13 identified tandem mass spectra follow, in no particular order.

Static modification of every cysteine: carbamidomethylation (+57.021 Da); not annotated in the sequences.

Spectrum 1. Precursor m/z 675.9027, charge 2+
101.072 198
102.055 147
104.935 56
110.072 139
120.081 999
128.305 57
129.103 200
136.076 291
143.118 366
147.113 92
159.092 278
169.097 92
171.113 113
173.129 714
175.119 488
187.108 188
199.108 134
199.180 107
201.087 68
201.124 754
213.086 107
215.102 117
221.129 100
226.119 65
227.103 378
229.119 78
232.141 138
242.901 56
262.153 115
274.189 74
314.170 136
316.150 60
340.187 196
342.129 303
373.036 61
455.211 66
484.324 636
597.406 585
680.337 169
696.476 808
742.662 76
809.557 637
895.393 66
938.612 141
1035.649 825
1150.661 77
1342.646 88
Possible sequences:
  SIDPELVLPLVR [near certain, 99%]
Calculated mass: 1349.7919 Da
Precursor error: -0.7 ppm
Backbone bonds with an ion: 9 of 11
Source protein: DNA topoisomerase (Tb11.01.0910, Q384B1)
Precursor neutral mass: 1349.791 Da
Annotation:
ion	m/z
y1	175.12
y2	274.19
y4	484.32
y5	597.41
y6	696.48
y7	809.56
y8	938.61
y9	1035.65
y10	1150.66
b2	201.12
b3	316.15
a2	173.13
internal PE-28	199.11
internal DP	213.09
internal PE	227.10
internal ID	229.12
internal PEL	340.19
internal DPE	342.13
internal IDPE	455.21
imm E	102.06

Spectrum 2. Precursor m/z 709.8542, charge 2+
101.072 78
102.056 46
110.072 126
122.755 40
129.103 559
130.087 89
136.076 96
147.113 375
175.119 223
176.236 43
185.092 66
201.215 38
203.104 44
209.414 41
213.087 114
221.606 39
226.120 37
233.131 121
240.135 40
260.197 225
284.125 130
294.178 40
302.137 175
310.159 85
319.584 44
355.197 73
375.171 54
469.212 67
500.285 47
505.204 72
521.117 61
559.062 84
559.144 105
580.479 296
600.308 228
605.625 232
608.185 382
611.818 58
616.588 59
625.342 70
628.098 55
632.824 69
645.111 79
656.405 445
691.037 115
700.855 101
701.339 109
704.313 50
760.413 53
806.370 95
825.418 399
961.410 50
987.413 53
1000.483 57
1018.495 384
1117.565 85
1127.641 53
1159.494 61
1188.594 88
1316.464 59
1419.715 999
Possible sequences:
  ETAVEEEKQDLK [near certain, 99%]
Calculated mass: 1417.6937 Da
Precursor error: +0.1 ppm
Backbone bonds with an ion: 6 of 11
Source protein: Uncharacterized protein (Tb11.01.6610, Q381T8)
Precursor neutral mass: 1417.694 Da
Annotation:
ion	m/z
y1	147.11
y2	260.20
y6	760.41
y8	1018.50
y9	1117.57
y10	1188.59
b3	302.14
b10	1159.49
y1-18	129.10
y1-17	130.09
y8-18	1000.48
b2-18	213.09
b3-18	284.13
a1	102.06
a2	203.10
precursor-18(2+)	700.86
precursor-17(2+)	701.34
imm Q	101.07

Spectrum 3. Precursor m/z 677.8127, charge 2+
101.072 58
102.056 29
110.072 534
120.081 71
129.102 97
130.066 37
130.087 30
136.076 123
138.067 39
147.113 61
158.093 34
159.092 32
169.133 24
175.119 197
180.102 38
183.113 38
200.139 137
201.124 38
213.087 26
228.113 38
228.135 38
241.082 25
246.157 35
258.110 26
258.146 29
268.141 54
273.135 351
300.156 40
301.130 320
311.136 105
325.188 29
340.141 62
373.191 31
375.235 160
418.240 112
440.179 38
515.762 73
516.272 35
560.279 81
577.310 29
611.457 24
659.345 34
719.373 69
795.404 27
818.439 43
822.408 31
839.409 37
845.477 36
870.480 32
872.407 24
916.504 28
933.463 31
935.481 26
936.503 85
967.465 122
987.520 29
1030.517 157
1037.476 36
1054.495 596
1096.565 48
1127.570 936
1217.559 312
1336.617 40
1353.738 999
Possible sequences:
  HYSGAYWDSLR [near certain, 99%]
Calculated mass: 1353.6102 Da
Precursor error: +0.5 ppm
Backbone bonds with an ion: 6 of 10
Source protein: Ankyrin repeat protein (Tb11.02.2520, Q385S7)
Precursor neutral mass: 1353.611 Da
Annotation:
ion	m/z
y1	175.12
y3	375.24
y6	839.41
y8	967.47
y9	1054.50
y10	1217.56
b2	301.13
y1-17	158.09
y9-17	1037.48
a2	273.14
internal SL-18	183.11
internal SL	201.12
imm H	110.07
imm Y	136.08
imm W	159.09

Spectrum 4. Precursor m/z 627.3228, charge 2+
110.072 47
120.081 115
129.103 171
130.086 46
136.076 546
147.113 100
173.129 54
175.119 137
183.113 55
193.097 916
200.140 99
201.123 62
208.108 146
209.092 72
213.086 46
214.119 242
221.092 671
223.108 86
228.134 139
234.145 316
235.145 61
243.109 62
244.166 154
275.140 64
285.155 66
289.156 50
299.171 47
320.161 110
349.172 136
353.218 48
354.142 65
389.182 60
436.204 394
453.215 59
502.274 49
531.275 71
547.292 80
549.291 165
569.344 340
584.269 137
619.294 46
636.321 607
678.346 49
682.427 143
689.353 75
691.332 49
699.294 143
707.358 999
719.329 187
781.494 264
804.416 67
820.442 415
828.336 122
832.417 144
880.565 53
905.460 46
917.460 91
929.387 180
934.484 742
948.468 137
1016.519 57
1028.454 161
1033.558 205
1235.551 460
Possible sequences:
  GYVNLASLSDSK [near certain, 99%]
Calculated mass: 1252.6299 Da
Precursor error: +0.9 ppm
Backbone bonds with an ion: 10 of 11
Source protein: Heat shock protein, putative (Tb10.389.0880, Q388X2)
Precursor neutral mass: 1252.631 Da
Annotation:
ion	m/z
y1	147.11
y2	234.15
y3	349.17
y4	436.20
y5	549.29
y6	636.32
y7	707.36
y8	820.44
y9	934.48
y10	1033.56
b2	221.09
b3	320.16
b5	547.29
y1-18	129.10
y1-17	130.09
y5-18	531.28
y6-17	619.29
y7-18	689.35
y9-17	917.46
y10-17	1016.52
a2	193.10
internal SL-28	173.13
internal SL-18	183.11
internal NL-28	200.14
internal SL	201.12
internal VN	214.12
internal NL	228.13
internal NLA	299.17
imm Y	136.08

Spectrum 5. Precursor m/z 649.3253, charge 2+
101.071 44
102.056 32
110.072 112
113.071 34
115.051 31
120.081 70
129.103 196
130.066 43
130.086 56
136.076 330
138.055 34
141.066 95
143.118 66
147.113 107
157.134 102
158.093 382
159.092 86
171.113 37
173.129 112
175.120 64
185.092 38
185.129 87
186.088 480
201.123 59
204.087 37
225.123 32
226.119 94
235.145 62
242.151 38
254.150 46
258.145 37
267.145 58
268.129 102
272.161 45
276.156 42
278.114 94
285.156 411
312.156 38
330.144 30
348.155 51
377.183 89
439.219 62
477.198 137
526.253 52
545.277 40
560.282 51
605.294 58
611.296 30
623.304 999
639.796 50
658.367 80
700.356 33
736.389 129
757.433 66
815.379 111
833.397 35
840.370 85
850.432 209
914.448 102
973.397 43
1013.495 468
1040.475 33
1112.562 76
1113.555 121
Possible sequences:
  NAVYNIPSYEK [near certain, 99%]
Calculated mass: 1296.6350 Da
Precursor error: +0.8 ppm
Backbone bonds with an ion: 9 of 10
Precursor neutral mass: 1296.636 Da
Annotation:
ion	m/z
y1	147.11
y2	276.16
y3	439.22
y4	526.25
y5	623.30
y5(2+)	312.16
y6	736.39
y7	850.43
y8	1013.50
y9	1112.56
b2	186.09
b3	285.16
y1-18	129.10
y1-17	130.09
y2-18	258.15
y5-18	605.29
y7-17	833.40
b3-18	267.15
b3-17	268.13
a2	158.09
internal AV-28	143.12
internal AV	171.11
internal PS	185.09
internal YN	278.11
internal PSY-18	330.14
internal PSY	348.16
internal VYN	377.18
internal PSYE	477.20
imm E	102.06
imm Y	136.08

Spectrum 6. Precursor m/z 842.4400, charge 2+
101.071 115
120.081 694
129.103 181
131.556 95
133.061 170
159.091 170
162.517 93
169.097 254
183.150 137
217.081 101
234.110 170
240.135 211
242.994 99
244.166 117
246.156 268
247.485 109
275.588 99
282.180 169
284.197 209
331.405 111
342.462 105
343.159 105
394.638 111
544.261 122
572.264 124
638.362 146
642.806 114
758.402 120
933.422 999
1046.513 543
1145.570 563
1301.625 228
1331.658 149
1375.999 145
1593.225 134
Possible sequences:
  APALWVLGGELESDAR [very likely, 90%]
Calculated mass: 1682.8628 Da
Precursor error: +1.6 ppm
Backbone bonds with an ion: 7 of 15
Source protein: Dynein heavy chain, putative (Tb07.29K4.310, Q57VT8)
Precursor neutral mass: 1682.865 Da
Annotation:
ion	m/z
y2	246.16
y9	933.42
y10	1046.51
y11	1145.57
y12	1331.66
y14(2+)	758.40
b2	169.10
b3	240.14
b6	638.36
internal ES	217.08
internal PAL	282.18
imm W	159.09

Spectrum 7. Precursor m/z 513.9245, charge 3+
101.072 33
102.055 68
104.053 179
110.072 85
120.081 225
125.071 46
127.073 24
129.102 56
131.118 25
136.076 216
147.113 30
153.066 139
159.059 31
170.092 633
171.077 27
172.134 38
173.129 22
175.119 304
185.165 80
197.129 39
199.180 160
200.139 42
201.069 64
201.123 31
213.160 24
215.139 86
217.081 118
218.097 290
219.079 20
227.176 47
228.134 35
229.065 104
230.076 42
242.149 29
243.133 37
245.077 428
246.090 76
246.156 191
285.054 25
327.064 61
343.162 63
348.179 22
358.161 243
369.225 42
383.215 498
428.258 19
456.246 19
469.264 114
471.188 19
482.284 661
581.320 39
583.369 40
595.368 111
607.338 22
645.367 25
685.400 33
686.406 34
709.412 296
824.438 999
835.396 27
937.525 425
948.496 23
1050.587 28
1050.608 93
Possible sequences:
  NMDELIDNIVHAR [near certain, 99%]
Calculated mass: 1538.7511 Da
Precursor error: +0.4 ppm
Backbone bonds with an ion: 10 of 12
Source protein: non-specific serine/threonine protein kinase (Tb04.24M18.60, Q580Q4)
Precursor neutral mass: 1538.752 Da
Annotation:
ion	m/z
y1	175.12
y2	246.16
y3	383.22
y4	482.28
y5	595.37
y6	709.41
y7	824.44
y8	937.53
y8(2+)	469.26
y9	1050.61
b2	246.09
y10-18(2+)	581.32
b2-17	229.07
a2	218.10
internal IV-28	185.17
internal LI-28	199.18
internal NI-28	200.14
internal IV	213.16
internal EL-28	215.14
internal DE-28	217.08
internal LI	227.18
internal NI	228.13
internal DN	230.08
internal EL	243.13
internal DE	245.08
internal IDN	343.16
internal DEL	358.16
internal LIDN	456.25
imm E	102.06
imm M	104.05
imm H	110.07

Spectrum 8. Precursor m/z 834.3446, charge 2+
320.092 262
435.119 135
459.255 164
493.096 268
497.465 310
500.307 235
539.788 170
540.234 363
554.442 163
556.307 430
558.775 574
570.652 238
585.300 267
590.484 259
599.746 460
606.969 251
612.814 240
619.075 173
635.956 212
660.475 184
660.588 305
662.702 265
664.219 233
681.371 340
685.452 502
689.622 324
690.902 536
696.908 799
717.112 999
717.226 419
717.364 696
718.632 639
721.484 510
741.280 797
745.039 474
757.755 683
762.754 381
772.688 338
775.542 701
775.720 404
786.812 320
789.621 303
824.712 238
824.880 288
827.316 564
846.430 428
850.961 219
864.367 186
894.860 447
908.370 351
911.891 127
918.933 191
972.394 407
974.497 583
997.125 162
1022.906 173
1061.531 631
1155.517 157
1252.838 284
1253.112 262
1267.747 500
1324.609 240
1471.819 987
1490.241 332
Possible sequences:
  GDM[+15.9949]DGDSGATTNATGGPK [very likely, 90%]
Calculated mass: 1666.6741 Da
Precursor error: +0.4 ppm
Backbone bonds with an ion: 6 of 17
Source protein: PAB1-binding protein 1 (PBP1, Q57UZ7)
Precursor neutral mass: 1666.675 Da
Annotation:
ion	m/z
y5	459.26
y9	846.43
y11	974.50
y12	1061.53
b3	320.09
b4	435.12

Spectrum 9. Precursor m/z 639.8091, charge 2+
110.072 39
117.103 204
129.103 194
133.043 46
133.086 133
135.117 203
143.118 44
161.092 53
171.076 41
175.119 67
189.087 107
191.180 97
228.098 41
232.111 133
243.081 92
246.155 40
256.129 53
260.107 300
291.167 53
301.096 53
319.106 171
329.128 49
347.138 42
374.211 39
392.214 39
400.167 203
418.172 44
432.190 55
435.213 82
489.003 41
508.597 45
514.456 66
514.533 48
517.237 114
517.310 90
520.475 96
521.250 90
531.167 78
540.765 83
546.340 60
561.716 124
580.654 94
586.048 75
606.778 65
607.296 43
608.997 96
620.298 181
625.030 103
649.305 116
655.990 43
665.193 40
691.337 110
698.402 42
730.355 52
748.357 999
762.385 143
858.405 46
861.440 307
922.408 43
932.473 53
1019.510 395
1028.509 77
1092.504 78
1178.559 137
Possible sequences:
  VCSAIGAGGNTSGK [near certain, 99%]
Calculated mass: 1277.6034 Da
Precursor error: +0.2 ppm
Backbone bonds with an ion: 8 of 13
Source protein: Cytoplasmic dynein 2 light intermediate chain 1 (Tb11.01.8570, Q381A5)
Precursor neutral mass: 1277.604 Da
Annotation:
ion	m/z
y3	291.17
y4	392.21
y7	620.30
y8	691.34
y9	748.36
y10	861.44
y11	932.47
y12	1019.51
b2	260.11
b3	347.14
b4	418.17
y1-18	129.10
b3-18	329.13
b4-18	400.17
a2	232.11
internal TS-28	161.09
internal TS-18	171.08
internal TS	189.09
internal CSA-18	301.10
internal CSA	319.11
internal CSAI	432.19
imm C(cam)	133.04

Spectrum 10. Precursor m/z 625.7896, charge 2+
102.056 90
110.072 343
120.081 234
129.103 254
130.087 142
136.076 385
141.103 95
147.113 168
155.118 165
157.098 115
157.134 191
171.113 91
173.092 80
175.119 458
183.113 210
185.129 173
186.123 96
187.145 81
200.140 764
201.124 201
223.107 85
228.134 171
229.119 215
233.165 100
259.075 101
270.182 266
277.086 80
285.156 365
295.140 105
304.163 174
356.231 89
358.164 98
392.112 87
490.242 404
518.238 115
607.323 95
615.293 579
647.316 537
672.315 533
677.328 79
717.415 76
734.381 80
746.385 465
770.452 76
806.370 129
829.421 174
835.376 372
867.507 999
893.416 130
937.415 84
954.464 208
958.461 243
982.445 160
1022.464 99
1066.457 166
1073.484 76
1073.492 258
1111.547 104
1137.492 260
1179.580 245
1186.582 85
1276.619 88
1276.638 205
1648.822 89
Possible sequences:
  LAEMEEMIER [very likely, 90%]
Calculated mass: 1249.5683 Da
Precursor error: -2.9 ppm
Backbone bonds with an ion: 7 of 9
Source protein: Kinesin, putative (Tb05.3C6.520, Q582C4)
Precursor neutral mass: 1249.565 Da
Annotation:
ion	m/z
y1	175.12
y2	304.16
y5	677.33
y6	806.37
y7	937.42
y8	1066.46
y9	1137.49
b2	185.13
a2	157.13
imm E	102.06

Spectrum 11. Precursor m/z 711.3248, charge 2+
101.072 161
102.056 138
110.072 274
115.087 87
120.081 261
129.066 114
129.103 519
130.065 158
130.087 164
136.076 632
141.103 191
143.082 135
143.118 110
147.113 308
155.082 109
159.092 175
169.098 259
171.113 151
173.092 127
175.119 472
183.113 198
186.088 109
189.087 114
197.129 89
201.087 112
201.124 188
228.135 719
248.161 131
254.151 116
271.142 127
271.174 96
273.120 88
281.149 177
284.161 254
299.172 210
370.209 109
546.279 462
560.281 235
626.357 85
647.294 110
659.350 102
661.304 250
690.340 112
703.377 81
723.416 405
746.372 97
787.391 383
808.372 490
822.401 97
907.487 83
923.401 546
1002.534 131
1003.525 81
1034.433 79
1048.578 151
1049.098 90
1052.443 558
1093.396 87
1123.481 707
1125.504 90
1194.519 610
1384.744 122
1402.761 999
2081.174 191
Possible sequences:
  GAVAAEDFDSFHR [near certain, 99%]
Calculated mass: 1420.6371 Da
Precursor error: -1.5 ppm
Backbone bonds with an ion: 9 of 12
Source protein: Major vault protein (Tb927.5.4460, Q57Z03)
Precursor neutral mass: 1420.635 Da
Annotation:
ion	m/z
y1	175.12
y4	546.28
y5	661.30
y6	808.37
y7	923.40
y8	1052.44
y9	1123.48
y10	1194.52
y11(2+)	647.29
b2	129.07
b3	228.14
b4	299.17
b5	370.21
y8-18	1034.43
a2	101.07
a4	271.17
internal AA-28	115.09
internal AA	143.08
internal AV-28	143.12
internal AV	171.11
internal AE-28	173.09
internal AE	201.09
imm E	102.06
imm H	110.07
imm F	120.08

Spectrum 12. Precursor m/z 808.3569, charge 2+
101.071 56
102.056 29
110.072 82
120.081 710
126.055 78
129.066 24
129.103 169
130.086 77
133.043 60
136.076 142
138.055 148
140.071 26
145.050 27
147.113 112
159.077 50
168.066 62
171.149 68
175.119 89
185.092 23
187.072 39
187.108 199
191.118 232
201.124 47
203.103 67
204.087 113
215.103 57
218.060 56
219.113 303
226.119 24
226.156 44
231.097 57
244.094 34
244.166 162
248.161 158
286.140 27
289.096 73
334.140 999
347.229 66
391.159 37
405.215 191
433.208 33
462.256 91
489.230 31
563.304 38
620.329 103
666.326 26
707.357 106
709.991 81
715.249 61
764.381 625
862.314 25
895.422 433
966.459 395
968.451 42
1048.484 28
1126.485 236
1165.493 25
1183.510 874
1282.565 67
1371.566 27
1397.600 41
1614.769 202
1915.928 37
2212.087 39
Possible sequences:
  FADVGCAMGSGTDVTK [near certain, 99%]
Calculated mass: 1614.7018 Da
Precursor error: -1.6 ppm
Backbone bonds with an ion: 14 of 15
Source protein: Calcium motive p-type ATPase, putative (Tb09.244.2570, Q38CW7)
Precursor neutral mass: 1614.699 Da
Annotation:
ion	m/z
y1	147.11
y2	248.16
y3	347.23
y4	462.26
y5	563.30
y6	620.33
y7	707.36
y8	764.38
y9	895.42
y10	966.46
y11	1126.49
y12	1183.51
y13	1282.57
y14	1397.60
b2	219.11
b3	334.14
b4	433.21
y1-18	129.10
y1-17	130.09
y12-18	1165.49
a2	191.12
a4	405.22
internal GT	159.08
internal AD	187.07
internal DV-28	187.11
internal VT	201.12
internal DV	215.10
internal GC	218.06
internal ADV	286.14
internal GCA	289.10
imm F	120.08
imm C(cam)	133.04

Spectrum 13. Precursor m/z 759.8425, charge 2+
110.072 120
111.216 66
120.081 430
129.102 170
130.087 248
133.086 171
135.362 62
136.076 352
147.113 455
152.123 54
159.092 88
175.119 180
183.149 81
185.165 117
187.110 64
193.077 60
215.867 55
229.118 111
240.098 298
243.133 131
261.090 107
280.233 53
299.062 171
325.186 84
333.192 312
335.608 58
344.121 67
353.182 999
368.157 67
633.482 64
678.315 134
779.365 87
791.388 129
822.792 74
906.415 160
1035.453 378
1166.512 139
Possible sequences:
  [-17.0265]-QQLMEDLESEWK [near certain, 99%]
Calculated mass: 1517.6708 Da
Precursor error: -0.2 ppm
Backbone bonds with an ion: 8 of 11
Source protein: Retrotransposon hot spot (RHS) protein, putative (3B10.180, Q584M8)
Precursor neutral mass: 1517.670 Da
Annotation:
ion	m/z
y1	147.11
y2	333.19
y5	678.32
y6	791.39
y7	906.42
y8	1035.45
y9	1166.51
b2	240.10
b3	353.18
y1-18	129.10
y1-17	130.09
a3	325.19
internal DL	229.12
internal LE	243.13
internal ME	261.09
imm W	159.09

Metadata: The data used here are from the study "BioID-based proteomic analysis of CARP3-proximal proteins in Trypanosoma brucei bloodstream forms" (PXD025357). Sample species: Trypanosoma brucei. Proteins were digested with trypsin. Analysis was carried out on Q Exactive. Peaks come from MaxQuant's processed lists, in which most multiply charged fragments are given as 1+.